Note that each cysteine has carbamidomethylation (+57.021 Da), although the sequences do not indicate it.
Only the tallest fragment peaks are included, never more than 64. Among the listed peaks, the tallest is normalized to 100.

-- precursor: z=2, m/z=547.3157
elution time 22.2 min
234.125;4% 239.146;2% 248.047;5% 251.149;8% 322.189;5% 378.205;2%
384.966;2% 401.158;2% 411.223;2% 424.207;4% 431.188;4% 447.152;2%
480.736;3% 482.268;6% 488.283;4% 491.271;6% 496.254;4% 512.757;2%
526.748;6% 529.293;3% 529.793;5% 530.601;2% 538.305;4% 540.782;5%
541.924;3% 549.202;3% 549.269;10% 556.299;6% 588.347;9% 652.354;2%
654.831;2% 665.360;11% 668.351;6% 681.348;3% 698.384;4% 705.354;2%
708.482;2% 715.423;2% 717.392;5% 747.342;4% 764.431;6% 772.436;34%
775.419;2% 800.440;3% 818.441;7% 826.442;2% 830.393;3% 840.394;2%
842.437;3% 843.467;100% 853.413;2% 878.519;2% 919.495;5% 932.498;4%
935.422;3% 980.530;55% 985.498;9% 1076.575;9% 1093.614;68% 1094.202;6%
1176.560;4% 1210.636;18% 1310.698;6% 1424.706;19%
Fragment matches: 251.149 = b2+ | 322.189 = b3+ | 378.205 = y7-NH3++ | 488.283 = y4+ | 538.305 = parent-H2O++ | 698.384 = y6-NH3+ | 715.423 = y6+ | 772.436 = y7+ | 826.442 = y8-NH3+ | 843.467 = y8+ | 919.495 = b9+ | 980.530 = y9+ | 1093.614 = parent+
Putative IDs:
1. LHAGNIELAR, 90%
PTMs: none
Chemical formula: C47H80N16O14
Theoretical neutral mass: 1092.6040 Da
Intensity explained: 54%
Backbone bonds with an ion: 6 of 9
Observed mass: 1092.617 Da

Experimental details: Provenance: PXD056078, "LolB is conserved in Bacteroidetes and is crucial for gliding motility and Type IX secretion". The analysed material came from Flavobacterium johnsoniae. Protein cleavage by trypsin. Recorded on timsTOF Pro.